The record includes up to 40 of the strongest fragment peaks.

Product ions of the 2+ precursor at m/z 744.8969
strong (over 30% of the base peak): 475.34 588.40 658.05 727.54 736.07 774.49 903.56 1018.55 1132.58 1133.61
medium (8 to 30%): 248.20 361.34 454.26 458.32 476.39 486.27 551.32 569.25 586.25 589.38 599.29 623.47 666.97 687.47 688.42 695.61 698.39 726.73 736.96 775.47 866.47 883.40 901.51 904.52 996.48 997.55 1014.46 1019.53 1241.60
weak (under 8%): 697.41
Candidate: VGSLNDESVLNLTK
Posterior probability: 99%
Alternatives: none close
Calculated monoisotopic mass: 1487.7831 Da
Bond coverage: 12 of 13
Precursor neutral mass: 1487.779 Da
Stretches of unproven order: T13-K14
Annotation:
- y(2) +TK, 248.20
- y(3) +L, 361.34
- y(4) +N, 475.34
- y(5) +L, 588.40
- y(6) +V, 687.47
- y(7) +S, 774.49
- y(8) +E, 903.56
- y(9) +D, 1018.55
- y(10) +N, 1132.58
- y(11)^2 +L, 623.47
- y(12)^2 +S, 666.97
- y(13)^2 +G, 695.61
- b(6), 586.25
- b(9) +ESV, 901.51
- b(10) +L, 1014.46
- b(12) +NL, 1241.60
- y(4)-NH3, 458.32
- y(12)-H2O^2, 658.05
- b(5)-NH3, 454.26
- b(6)-NH3, 569.25
- b(7)-H2O, 697.41
- b(7)-NH3, 698.39
- b(9)-H2O, 883.40
- b(10)-H2O, 996.48
- b(10)-NH3, 997.55
- precursor-H2O^2, 736.07
- y(4) isotope, 476.39
- y(5) isotope, 589.38
- y(6) isotope, 688.42
- y(7) isotope, 775.47
- y(8) isotope, 904.52
- y(9) isotope, 1019.53
- y(10) isotope, 1133.61

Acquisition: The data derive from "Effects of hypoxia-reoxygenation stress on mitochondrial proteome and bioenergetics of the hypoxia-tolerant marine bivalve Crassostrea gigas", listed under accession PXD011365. The sample material stems from Magallana gigas. Proteins were proteolysed with trypsin. Expect fragment mass errors of up to 0.5 m/z.